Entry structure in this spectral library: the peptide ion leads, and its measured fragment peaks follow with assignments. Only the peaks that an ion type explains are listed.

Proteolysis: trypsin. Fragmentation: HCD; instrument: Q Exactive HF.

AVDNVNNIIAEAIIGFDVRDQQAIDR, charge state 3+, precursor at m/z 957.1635
[1015.538:100] = y18^2
[1186.119:75] = y21^2
[958.993:56] = y17^2
[143.118:43] = a2
[175.119:38] = y1
[1072.086:27] = y19^2
[1129.107:27] = y20^2
[1350.688:26] = y24^2 iso1
[550.793:24] = y9^2
[171.113:22] = b2
[400.181:22] = b4
[230.077:20] = internal DN
[923.477:18] = y16^2
[499.250:18] = b5
[858.956:17] = y15^2
[730.385:17] = y6
[1177.612:14] = y21-17^2
[1350.191:14] = y24^2
[1235.650:13] = y22^2
[329.145:12] = internal VDN
[286.139:12] = b3
[1100.581:11] = y9
[482.224:9] = b5-17
[471.256:9] = a5
[120.081:8] = imm F
[1402.676:8] = y12-17
[383.152:7] = b4-17
[840.421:7] = b8
Posterior probability: 99%